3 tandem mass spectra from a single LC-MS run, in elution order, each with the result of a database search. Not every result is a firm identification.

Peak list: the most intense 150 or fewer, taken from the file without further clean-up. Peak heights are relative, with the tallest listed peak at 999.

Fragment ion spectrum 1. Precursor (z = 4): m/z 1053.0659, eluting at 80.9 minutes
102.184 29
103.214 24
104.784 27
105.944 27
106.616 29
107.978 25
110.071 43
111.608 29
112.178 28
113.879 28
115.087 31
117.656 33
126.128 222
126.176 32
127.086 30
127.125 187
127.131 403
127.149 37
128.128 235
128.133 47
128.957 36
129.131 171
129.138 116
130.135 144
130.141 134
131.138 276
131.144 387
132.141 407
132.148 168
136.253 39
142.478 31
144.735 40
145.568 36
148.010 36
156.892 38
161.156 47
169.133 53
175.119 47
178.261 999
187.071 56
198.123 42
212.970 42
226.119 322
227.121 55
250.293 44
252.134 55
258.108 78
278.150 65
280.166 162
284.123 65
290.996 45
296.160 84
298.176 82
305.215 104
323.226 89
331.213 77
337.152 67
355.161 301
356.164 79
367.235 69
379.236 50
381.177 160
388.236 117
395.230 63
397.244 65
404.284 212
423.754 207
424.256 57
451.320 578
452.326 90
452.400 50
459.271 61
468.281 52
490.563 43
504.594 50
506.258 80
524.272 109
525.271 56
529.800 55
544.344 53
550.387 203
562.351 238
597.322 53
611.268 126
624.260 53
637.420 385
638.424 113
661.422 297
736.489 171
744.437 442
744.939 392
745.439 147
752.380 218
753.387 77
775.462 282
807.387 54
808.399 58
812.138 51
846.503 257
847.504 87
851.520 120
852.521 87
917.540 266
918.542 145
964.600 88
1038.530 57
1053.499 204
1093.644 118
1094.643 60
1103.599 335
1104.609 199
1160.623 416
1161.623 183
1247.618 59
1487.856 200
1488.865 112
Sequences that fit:
1) (tmtpro)-VSAVNAAGEGPPGETEPVTVAEPQEPPTVELDVSVK(tmtpro) selected as M+1, probability 90%
PTMs: a TMTpro tag on the N-terminus and a TMTpro tag on K36; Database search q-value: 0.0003; Protein's organism: Mus musculus; Neutral mass: 4208.234 Da (M+1 peak)
Assignments: 451.32 = y1; 550.39 = y2; 637.42 = y3; 736.49 = y4; 851.52 = y5; 964.60 = y6; 1093.64 = y7; 1487.86 = y11; 744.44 = y11(2+); 404.28 = b1; 562.35 = b3; 661.42 = b4; 775.46 = b5; 846.50 = b6; 917.54 = b7; 1103.60 = b9; 1160.62 = b10; 544.34 = b3-H2O; 187.07 = int. GE; 198.12 = int. PQ-CO; 226.12 = int. PQ; 252.13 = int. GPP; 258.11 = int. QE; 278.15 = int. PPT-H2O; 280.17 = int. PVT-H2O; 284.12 = int. EGP; 296.16 = int. PPT; 298.18 = int. PVT; 337.15 = int. EPQ-H2O; 355.16 = int. EPQ; 381.18 = int. EGPP; 395.23 = int. PPTV; 397.24 = int. PVTV; 468.28 = int. PVTVA; 524.27 = int. PPTVE; 597.32 = int. PVTVAE; 611.27 = int. PPGETE; 305.22 = cleaved tag; 126.13 = reporter; 127.13 = reporter; 127.13 = reporter; 128.13 = reporter; 128.13 = reporter; 129.13 = reporter; 129.14 = reporter; 130.14 = reporter; 130.14 = reporter; 131.14 = reporter; 131.14 = reporter; 132.14 = reporter; 132.15 = reporter; 227.12 = int. PQ+i; 356.16 = int. EPQ+i; 452.33 = y1+i; 525.27 = int. PPTVE+i; 638.42 = y3+i; 744.94 = y11(2+)+i; 745.44 = y11(2+)+2i; 847.50 = b6+i; 852.52 = y5+i; 918.54 = b7+i; 1094.64 = y7+i; 1104.61 = b9+i; 1161.62 = b10+i; 1488.87 = y11+i

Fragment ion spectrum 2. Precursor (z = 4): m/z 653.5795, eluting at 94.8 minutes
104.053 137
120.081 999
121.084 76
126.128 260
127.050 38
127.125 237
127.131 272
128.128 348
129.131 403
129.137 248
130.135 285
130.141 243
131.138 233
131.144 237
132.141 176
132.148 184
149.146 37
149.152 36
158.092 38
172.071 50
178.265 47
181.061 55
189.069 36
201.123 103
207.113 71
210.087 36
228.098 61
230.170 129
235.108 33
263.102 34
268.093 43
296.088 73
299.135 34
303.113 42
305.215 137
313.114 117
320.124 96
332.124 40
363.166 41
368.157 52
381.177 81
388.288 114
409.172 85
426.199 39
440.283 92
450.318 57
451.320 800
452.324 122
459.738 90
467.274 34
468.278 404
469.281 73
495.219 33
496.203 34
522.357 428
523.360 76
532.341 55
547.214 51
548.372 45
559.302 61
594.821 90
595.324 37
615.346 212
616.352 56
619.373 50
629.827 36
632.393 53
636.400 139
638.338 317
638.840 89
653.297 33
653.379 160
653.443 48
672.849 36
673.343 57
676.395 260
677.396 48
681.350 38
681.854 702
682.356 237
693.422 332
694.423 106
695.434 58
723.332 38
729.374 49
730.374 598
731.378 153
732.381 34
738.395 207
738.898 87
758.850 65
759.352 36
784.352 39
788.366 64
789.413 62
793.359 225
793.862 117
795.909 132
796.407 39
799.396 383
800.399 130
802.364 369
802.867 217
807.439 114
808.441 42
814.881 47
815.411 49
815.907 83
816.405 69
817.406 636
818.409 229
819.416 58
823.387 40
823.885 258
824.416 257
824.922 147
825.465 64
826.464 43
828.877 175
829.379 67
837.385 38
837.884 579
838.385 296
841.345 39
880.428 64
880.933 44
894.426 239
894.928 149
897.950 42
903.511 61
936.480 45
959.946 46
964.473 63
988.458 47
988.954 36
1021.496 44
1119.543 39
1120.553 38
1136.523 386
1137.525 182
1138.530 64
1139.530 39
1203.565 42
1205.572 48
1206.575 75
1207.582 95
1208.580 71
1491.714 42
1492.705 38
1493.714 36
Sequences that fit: unassigned
Neutral mass: 2610.289 Da

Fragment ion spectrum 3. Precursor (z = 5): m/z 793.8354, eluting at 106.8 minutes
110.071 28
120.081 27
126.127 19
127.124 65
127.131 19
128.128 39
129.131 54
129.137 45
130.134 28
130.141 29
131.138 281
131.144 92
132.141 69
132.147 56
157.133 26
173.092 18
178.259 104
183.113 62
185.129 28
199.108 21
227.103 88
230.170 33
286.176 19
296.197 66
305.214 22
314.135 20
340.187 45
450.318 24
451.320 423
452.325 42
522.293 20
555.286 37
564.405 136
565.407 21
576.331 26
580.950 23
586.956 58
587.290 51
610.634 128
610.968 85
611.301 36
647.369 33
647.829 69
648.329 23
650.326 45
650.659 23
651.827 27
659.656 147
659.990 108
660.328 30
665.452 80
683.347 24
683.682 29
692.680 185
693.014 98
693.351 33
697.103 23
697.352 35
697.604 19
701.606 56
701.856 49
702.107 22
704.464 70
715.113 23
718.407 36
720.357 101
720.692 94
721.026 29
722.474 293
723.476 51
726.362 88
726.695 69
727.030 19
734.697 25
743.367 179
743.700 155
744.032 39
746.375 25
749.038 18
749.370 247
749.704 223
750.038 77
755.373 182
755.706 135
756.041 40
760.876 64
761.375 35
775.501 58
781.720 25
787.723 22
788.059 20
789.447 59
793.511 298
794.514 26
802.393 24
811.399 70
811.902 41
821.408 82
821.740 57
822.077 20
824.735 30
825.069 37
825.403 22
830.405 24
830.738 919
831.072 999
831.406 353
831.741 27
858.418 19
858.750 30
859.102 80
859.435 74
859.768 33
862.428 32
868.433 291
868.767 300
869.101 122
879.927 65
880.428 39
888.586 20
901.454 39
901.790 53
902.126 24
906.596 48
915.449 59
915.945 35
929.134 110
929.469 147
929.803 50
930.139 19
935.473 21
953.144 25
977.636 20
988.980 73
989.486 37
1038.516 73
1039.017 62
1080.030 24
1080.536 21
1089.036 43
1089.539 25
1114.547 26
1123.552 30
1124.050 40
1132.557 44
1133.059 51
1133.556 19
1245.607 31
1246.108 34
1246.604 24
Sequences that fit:
1) (tmtpro)-NFTGRNDANPETHAFVTSPEIVTALAIAGTLK(tmtpro) selected as M+1, probability 99%
PTMs: a TMTpro tag on the N-terminus and a TMTpro tag on K32; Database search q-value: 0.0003; Protein's organism: Mus musculus; Neutral mass: 3964.141 Da (M+1 peak)
Assignments: 451.32 = y1; 564.41 = y2; 665.45 = y3; 722.47 = y4; 906.60 = y6; 977.64 = y7; 555.29 = b7(2+); 647.83 = b9(2+); 760.88 = b11(2+); 811.40 = b12(2+); 879.93 = b13(2+); 586.96 = b13(3+); 915.45 = b14(2+); 610.63 = b14(3+); 988.98 = b15(2+); 659.66 = b15(3+); 1038.52 = b16(2+); 692.68 = b16(3+); 1089.04 = b17(2+); 726.36 = b17(3+); 1132.56 = b18(2+); 755.37 = b18(3+); 787.72 = b19(3+); 1245.61 = b20(2+); 830.74 = b20(3+); 868.43 = b21(3+); 901.45 = b22(3+); 704.46 = y4-H2O; 775.50 = y5-H2O; 888.59 = y6-H2O; 802.39 = b12-H2O(2+); 1080.03 = b17-H2O(2+); 1123.55 = b18-H2O(2+); 157.13 = int. AL-CO; 173.09 = int. TA; 185.13 = int. AL; 199.11 = int. PE-CO; 227.10 = int. PE; 286.18 = int. TAL; 314.14 = int. SPE; 340.19 = int. PEI; 110.07 = Imm-H; 120.08 = Imm-F; 305.21 = cleaved tag; 126.13 = reporter; 127.12 = reporter; 127.13 = reporter; 128.13 = reporter; 129.13 = reporter; 129.14 = reporter; 130.13 = reporter; 130.14 = reporter; 131.14 = reporter; 131.14 = reporter; 132.14 = reporter; 132.15 = reporter; 452.33 = y1+i; 565.41 = y2+i; 587.29 = b13(3+)+i; 610.97 = b14(3+)+i; 611.30 = b14(3+)+2i; 648.33 = b9(2+)+i; 659.99 = b15(3+)+i; 660.33 = b15(3+)+2i; 693.01 = b16(3+)+i; 693.35 = b16(3+)+2i; 723.48 = y4+i; 726.70 = b17(3+)+i; 727.03 = b17(3+)+2i; 755.71 = b18(3+)+i; 756.04 = b18(3+)+2i; 761.38 = b11(2+)+i; 788.06 = b19(3+)+i; 811.90 = b12(2+)+i; 831.07 = b20(3+)+i; 831.41 = b20(3+)+2i; 831.74 = b20(3+)+3i; 868.77 = b21(3+)+i; 869.10 = b21(3+)+2i; 880.43 = b13(2+)+i; 901.79 = b22(3+)+i; 902.13 = b22(3+)+2i; 915.95 = b14(2+)+i; 989.49 = b15(2+)+i; 1039.02 = b16(2+)+i; 1080.54 = b17-H2O(2+)+i; 1089.54 = b17(2+)+i; 1124.05 = b18-H2O(2+)+i; 1133.06 = b18(2+)+i; 1133.56 = b18(2+)+2i; 1246.11 = b20(2+)+i; 1246.60 = b20(2+)+2i

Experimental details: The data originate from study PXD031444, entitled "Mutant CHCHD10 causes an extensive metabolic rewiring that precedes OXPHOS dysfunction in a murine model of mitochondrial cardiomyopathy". Derived from Mus musculus. Conditions of this sample: material: heart. Digested with trypsin. The fragmentation method was HCD, and the measurements were made on Orbitrap Fusion Lumos.